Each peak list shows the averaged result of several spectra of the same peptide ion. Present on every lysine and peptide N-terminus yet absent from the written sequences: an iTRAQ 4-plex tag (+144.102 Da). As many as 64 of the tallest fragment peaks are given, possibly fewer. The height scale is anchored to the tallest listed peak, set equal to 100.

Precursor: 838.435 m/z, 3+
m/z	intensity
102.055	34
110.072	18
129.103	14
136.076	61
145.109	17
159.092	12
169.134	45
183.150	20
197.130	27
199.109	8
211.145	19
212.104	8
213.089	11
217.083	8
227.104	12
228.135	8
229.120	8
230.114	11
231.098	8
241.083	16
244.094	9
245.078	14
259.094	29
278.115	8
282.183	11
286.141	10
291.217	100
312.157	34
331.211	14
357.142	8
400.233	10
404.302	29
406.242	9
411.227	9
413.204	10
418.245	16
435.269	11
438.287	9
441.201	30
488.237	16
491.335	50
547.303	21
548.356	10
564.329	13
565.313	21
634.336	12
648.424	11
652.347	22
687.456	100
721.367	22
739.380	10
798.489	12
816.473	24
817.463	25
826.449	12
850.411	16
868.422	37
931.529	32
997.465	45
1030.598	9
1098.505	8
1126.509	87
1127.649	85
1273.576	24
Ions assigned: y1 +K at 291.217 | y2 +L at 404.302 | y3 +S at 491.335 | y5 +PV at 687.456 | y7 +DE at 931.529 | y8 +V at 1030.598 | y9 +P at 1127.649 | y9^2 at 564.329 | b2 +SV at 331.211 | b3 +S at 418.245 | b4 +F at 565.313 | b5 +S at 652.347 | b6 +S at 739.380 | b7 +E at 868.422 | b8 +E at 997.465 | b9 +E at 1126.509 | b10 +F at 1273.576 | y6-18 at 798.489 | b3-18 at 400.233 | b4-18 at 547.303 | b5-18 at 634.336 | b6-18 at 721.367 | b7-18 at 850.411 | a9 at 1098.505 | internal PV-28 at 169.134 | internal IP-28 at 183.150 | internal PV at 197.130 | internal EP-28 at 199.109 | internal IP at 211.145 | internal SE at 217.083 | internal EP at 227.104 | internal EE-28 at 231.098 | internal EE-18 at 241.083 | internal DE at 245.078 | internal EE at 259.094 | internal PVD at 312.157 | internal EPVS at 413.204 | internal PVDE at 441.201 | imm(E) at 102.055 | whole tag at 145.109
Match: SVSFSSEEEFIPVDEPVSLK, probability 0.99
Mods: only the fixed ones | Calculated monoisotopic mass: 2512.2828 Da

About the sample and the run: The sample under study is from Plasmodium falciparum. For these spectra the fragmentation method was HCD.